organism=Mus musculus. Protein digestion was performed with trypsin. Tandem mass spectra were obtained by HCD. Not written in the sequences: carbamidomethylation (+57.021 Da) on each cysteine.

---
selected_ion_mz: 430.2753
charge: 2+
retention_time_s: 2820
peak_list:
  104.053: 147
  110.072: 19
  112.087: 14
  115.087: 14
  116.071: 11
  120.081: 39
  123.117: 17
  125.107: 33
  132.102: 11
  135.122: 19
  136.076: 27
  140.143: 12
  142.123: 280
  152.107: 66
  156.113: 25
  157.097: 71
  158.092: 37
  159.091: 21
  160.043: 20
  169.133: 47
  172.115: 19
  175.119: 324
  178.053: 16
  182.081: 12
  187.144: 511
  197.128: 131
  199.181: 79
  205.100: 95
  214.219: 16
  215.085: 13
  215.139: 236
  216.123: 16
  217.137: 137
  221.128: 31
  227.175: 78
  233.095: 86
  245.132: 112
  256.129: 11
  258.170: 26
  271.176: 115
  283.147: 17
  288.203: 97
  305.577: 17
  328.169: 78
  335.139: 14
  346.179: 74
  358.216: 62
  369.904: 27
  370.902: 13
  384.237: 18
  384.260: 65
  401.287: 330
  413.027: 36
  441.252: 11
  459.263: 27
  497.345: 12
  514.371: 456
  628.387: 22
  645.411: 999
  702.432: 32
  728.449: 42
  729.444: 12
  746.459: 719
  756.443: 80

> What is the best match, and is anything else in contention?
ITMIILR, probability 0.99

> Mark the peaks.
y5 645.411
y6 746.459
a2 187.144
y4 514.371
y3 401.287
y1 175.119
b2 215.139
immonium M 104.053
int MI-CO 217.137
b2-H2O 197.128
y2-NH3 271.176
int MI 245.132
y2 288.203
int TM-CO 205.100
int TM 233.095
int II-CO 199.181
int II 227.175
b3-H2O 328.169
b3 346.179
y3-NH3 384.260
int MII 358.216
y6-H2O 728.449
y1-NH3 158.092
b4 459.263
y5-NH3 628.387
immonium R-NH3 112.087
int TM-H2O 215.085
y4-NH3 497.345
b4-H2O 441.252

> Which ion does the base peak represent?
The signal at m/z 645.411 is annotated y5: the last 5 residues (MIILR), charge 1+.

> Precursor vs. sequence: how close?
Calculated m/z: 430.2753; error: -0.1 ppm.